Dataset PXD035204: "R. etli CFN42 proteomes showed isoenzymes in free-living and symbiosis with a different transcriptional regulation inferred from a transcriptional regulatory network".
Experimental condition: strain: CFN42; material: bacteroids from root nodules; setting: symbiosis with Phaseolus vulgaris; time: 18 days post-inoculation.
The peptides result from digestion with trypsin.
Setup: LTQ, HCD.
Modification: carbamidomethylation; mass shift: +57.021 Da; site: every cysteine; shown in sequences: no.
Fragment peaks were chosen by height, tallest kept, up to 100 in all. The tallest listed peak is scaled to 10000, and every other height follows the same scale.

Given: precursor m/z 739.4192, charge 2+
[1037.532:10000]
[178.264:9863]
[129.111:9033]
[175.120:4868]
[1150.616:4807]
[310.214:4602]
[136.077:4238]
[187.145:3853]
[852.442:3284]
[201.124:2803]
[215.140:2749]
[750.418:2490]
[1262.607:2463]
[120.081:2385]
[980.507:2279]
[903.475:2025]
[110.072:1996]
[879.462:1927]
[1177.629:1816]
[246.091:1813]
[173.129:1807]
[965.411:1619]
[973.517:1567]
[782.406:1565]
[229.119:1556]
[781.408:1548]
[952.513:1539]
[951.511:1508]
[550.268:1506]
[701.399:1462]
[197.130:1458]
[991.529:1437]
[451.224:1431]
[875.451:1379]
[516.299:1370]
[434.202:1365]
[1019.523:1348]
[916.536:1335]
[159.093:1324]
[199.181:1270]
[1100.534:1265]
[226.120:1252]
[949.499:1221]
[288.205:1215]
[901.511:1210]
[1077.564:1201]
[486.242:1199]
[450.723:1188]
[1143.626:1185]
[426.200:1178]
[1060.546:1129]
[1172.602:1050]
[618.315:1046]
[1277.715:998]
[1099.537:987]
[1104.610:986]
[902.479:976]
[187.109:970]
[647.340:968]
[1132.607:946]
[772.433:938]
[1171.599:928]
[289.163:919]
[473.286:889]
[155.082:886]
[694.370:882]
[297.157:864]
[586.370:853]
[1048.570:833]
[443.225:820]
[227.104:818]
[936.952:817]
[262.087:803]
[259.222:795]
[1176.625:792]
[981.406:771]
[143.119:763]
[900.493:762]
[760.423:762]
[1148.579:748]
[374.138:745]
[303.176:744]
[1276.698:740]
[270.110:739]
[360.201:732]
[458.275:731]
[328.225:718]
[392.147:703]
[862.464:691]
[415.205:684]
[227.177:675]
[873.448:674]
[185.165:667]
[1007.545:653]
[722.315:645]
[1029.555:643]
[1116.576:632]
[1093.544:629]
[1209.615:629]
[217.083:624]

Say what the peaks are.
Y immonium (136.077) | y1 (175.120) | a2 (187.145) | b2-H2O (197.130) | b2 (215.140) | y2 (288.205) | b3-H2O (310.214) | b3 (328.225) | y6 (750.418) | y7 (879.462) | y8 (980.507) | y9-H2O (1019.523) | y9 (1037.532) | y10-H2O (1132.607) | y10 (1150.616)

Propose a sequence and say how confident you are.
LTILGTEGYIELR
How sure: 0.99
Not ruled out: none found
Probable co-eluting peptide: DVPHSHGVAAAGYVASWYAVR/3 at m/z 738.37, with y5 (694.370) | y6 (781.408) | y7 (852.442) | y8 (951.511) | b12 (1099.537) | y10 (1171.599)